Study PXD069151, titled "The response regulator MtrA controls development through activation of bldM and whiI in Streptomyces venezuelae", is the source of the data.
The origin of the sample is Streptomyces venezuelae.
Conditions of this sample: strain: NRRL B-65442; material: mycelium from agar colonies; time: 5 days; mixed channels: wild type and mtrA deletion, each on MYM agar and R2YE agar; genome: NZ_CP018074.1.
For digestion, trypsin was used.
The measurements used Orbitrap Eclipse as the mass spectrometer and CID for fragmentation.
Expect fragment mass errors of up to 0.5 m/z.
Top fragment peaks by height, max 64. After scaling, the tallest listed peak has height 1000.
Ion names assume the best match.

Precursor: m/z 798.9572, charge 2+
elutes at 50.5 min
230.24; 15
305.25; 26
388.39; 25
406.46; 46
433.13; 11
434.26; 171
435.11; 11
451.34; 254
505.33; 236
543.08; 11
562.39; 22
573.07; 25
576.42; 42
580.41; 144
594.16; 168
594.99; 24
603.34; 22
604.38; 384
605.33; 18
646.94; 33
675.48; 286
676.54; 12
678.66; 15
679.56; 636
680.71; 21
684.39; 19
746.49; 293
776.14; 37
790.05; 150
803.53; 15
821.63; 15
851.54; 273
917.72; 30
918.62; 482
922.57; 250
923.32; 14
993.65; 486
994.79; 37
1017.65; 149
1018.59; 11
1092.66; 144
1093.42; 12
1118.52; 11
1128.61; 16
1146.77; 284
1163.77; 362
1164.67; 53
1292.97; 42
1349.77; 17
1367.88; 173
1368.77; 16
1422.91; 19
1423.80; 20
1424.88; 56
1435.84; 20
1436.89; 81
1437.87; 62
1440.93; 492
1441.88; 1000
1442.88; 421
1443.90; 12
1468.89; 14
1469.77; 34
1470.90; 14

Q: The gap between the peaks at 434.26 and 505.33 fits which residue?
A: They sit 71.07 apart, and that matches alanine (A) (residue mass 71.04).

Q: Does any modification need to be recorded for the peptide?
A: Yes, specifically a TMTpro tag on the N-terminus and a TMTpro tag on K10.

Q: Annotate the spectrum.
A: y(1) at 451.34, y(2) at 580.41, y(3) at 679.56, y(5) at 851.54, y(6) at 922.57, y(7) at 993.65, y(8) at 1092.66, y(9) at 1163.77, b(1) at 434.26, b(2) at 505.33, b(3) at 604.38, b(4) at 675.48, b(5) at 746.49, b(6) at 803.53, b(7) at 918.62, b(8) at 1017.65, y(2)-18 at 562.39, b(9)-18 at 1128.61, a(1) at 406.46, a(3) at 576.42, b(9) or y(9)-17 at 1146.77, precursor-18(2+) at 790.05, b(1) 13C at 435.11, b(3) 13C at 605.33, b(4) 13C at 676.54, y(3) 13C at 680.71, y(7) 13C at 994.79, b(8) 13C at 1018.59, y(9) 13C at 1164.67

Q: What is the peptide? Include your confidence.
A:
  (+304.21)-EAVAAGDVEK(+304.21), 99%

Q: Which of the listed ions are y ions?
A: y1, y2, y3, y5, y6, y7, y8 and y9.

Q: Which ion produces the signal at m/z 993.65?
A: m/z: 993.65 | Ion: y(7) | Description: the last 7 residues (AAGDVEK), charge 1+

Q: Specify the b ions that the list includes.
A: b1, b2, b3, b4, b5, b6, b7 and b8.

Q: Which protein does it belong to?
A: Small ribosomal subunit protein bS20 (rpsT, A0A5P2D7P3), residues 37 to 46.